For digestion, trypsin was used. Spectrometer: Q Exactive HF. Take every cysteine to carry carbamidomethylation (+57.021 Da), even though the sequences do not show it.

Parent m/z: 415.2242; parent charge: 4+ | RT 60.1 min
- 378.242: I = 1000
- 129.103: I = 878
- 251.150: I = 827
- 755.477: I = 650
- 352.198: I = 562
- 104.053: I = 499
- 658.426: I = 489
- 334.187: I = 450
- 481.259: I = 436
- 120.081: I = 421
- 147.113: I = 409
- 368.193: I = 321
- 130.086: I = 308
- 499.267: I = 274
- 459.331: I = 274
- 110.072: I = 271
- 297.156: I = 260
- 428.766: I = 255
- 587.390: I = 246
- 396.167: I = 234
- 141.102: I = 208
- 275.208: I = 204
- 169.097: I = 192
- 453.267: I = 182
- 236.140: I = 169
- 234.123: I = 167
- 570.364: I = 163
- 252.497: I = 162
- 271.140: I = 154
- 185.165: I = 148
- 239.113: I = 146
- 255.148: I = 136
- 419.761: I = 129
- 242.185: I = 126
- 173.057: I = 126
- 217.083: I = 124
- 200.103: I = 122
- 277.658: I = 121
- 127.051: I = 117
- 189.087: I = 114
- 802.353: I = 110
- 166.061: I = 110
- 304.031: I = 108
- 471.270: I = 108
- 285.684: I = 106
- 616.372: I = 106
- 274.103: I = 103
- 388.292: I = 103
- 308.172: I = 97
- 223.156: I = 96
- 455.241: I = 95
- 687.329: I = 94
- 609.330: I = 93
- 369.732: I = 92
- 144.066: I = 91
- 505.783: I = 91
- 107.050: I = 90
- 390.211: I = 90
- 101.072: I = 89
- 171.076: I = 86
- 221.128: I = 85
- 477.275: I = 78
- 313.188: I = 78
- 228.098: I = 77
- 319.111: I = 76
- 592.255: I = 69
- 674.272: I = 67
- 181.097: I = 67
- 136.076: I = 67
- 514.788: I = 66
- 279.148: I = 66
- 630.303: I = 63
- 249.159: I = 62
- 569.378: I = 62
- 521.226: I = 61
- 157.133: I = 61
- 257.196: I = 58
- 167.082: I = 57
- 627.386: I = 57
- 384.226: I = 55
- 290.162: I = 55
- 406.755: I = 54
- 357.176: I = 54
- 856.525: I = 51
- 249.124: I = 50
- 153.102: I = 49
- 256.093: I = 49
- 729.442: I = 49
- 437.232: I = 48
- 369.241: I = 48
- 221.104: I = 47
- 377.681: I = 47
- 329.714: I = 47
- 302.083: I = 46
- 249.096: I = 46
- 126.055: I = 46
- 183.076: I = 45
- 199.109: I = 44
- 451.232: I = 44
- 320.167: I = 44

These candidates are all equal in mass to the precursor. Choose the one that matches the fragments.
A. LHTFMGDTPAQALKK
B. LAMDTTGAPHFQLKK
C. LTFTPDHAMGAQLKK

Option A. How many b and y ions does each candidate match? 19 for A, 3 for B and 4 for C.

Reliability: confident
Peaks accounted for:
101.072 Q immonium
104.053 M immonium
110.072 H immonium
120.081 F immonium
129.103 y1-18
130.086 y1-17
141.102 internal PA-28
147.113 y1
169.097 internal PA
173.057 internal GD
181.097 internal TP-18
189.087 internal DT-28
199.109 internal TP
200.103 internal AQ
217.083 internal DT
221.104 internal HT-18
221.128 internal TF-28
223.156 a2
239.113 internal HT
242.185 internal LK
249.124 internal TF
251.150 b2
252.497 y7(3+)
256.093 internal GDT-18
257.196 y2-18
271.140 internal AQA
274.103 internal GDT
275.208 y2
285.684 y5-17(2+)
297.156 internal PAQ
313.188 internal QAL
329.714 y6(2+)
334.187 b3-18
352.198 b3
368.193 internal PAQA
369.732 y7-17(2+)
378.242 y7(2+)
384.226 internal AQAL
388.292 y3
419.761 y8-18(2+)
428.766 y8(2+)
459.331 y4
471.270 a4
477.275 y9-18(2+)
481.259 b4-18
499.267 b4
505.783 y10-18(2+)
514.788 y10(2+)
570.364 y5-17
587.390 y5
630.303 b5
658.426 y6
687.329 b6
755.477 y7
802.353 b7
856.525 y8